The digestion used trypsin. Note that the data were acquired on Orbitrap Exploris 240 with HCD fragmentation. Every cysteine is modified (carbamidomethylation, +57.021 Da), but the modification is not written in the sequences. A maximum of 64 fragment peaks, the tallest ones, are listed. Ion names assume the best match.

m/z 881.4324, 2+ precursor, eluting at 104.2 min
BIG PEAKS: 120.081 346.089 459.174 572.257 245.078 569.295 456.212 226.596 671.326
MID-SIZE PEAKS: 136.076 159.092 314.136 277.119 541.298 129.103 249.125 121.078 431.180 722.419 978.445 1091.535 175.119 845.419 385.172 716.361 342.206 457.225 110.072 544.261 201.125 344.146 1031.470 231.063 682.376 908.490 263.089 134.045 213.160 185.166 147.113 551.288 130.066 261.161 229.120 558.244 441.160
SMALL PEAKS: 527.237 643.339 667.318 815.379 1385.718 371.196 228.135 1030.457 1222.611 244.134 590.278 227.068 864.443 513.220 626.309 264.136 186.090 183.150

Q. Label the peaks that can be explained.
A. Imm-F (120.081), b3 (346.089), b4 (459.174), b5 (572.257), y2-H2O (245.078), internal-PTDAAL (569.295), internal-PTDAA (456.212), b6 (671.326), internal-PTD (314.136), a4 (431.180), y9 (978.445), y10 (1091.535), internal-PTDA (385.172), internal-DLL (342.206), a5 (544.261), internal-DDL (344.146), b2 (231.063), y2 (263.089), y1 (134.045), b4-H2O (441.160), internal-DAAL (371.196)

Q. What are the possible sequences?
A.
* DDDLLVLPTDAALFED (confidence 99%)

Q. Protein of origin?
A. L-ascorbate peroxidase T, chloroplastic (APXT, Q42593), residues 293 to 308; number of other genes with the same peptide: 6.

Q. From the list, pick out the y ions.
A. y1, y2, y9 and y10.

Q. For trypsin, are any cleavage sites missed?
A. None were missed.